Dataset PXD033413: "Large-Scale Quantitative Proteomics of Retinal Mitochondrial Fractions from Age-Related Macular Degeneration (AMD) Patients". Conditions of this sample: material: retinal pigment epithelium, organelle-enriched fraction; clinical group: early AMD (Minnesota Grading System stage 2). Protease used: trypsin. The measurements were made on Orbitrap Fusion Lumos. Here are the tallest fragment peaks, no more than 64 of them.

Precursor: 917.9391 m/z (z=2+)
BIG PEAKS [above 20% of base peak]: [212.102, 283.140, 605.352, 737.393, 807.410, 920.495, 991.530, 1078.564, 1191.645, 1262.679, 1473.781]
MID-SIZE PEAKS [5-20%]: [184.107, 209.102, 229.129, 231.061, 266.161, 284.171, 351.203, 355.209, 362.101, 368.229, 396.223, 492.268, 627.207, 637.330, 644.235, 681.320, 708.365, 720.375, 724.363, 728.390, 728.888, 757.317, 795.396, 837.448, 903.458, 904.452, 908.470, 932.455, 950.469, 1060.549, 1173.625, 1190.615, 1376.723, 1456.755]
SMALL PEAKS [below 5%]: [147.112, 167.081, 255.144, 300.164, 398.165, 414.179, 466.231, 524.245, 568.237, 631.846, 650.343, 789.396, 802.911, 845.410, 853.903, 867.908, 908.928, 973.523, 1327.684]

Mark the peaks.
147.112  y1
184.107  int. PN-CO
209.102  int. HA
212.102  int. PN
231.061  b2
266.161  y2-H2O
283.140  int. PNA
284.171  y2
355.209  y3
362.101  b3
396.223  int. PNAL
414.179  int. MPNA
492.268  y4
605.352  y5
627.207  b6-NH3
631.846  y12++
644.235  b6
720.375  y6
728.390  y14-H2O++
728.888  y14-H2O++ iso1
737.393  y14++
757.317  b7
789.396  y7-H2O
802.911  y15++
807.410  y7
903.458  y8-NH3
908.928  precursor-H2O++
920.495  y8
973.523  y9-H2O
991.530  y9
1060.549  y10-H2O
1078.564  y10
1173.625  y11-H2O
1191.645  y11
1262.679  y12
1376.723  y13
1456.755  y14-NH3
1473.781  y14

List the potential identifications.
DDMPNALSALSDLHAHK (99%)

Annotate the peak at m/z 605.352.
At m/z 605.352: y5, corresponding to the last 5 residues (LHAHK), charge 1+.

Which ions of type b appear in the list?
b2, b3, b6 and b7.

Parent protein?
Hemoglobin subunit alpha (HBA1, P69905), residues 75 to 91.

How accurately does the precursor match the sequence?
Error -2.3 ppm vs. calculated m/z 917.9412.